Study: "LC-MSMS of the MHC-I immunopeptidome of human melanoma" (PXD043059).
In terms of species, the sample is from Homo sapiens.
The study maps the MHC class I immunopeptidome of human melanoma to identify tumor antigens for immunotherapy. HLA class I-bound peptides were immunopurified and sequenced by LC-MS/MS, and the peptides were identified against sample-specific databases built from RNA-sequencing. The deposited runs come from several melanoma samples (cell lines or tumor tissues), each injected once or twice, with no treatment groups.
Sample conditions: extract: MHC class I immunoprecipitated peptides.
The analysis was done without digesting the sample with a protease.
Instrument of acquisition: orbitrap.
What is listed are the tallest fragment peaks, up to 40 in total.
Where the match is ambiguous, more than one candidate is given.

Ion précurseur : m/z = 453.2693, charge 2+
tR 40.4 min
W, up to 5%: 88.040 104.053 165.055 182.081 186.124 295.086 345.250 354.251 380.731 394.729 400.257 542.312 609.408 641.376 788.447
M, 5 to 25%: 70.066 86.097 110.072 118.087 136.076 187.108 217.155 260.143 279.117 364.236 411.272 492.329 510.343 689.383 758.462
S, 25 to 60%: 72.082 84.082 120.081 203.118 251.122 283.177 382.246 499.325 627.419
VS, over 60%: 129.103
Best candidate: FMKPGKVV (prob. 99%)
Mods: none
Formula: C43H72N10O9S
Mass error: +4.0 ppm
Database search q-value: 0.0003
Observed mass: 904.524 Da
Order taken from the database: P4-G5
Fragment assignments: {"imm F": 120.081, "a2": 251.122, "imm V": 72.082, "y5": 499.325, "int KPG": 283.177, "int PGKV": 382.246, "y6": 627.419, "imm K-NH3": 84.082, "imm P": 70.066, "y1": 118.087, "y2": 217.155, "int KPGK": 411.272, "int MK": 260.143, "y7": 758.462, "b2": 279.117, "b6": 689.383, "int GK": 186.124, "y3": 345.250, "b7(2+)": 394.729, "imm M": 104.053, "b7": 788.447}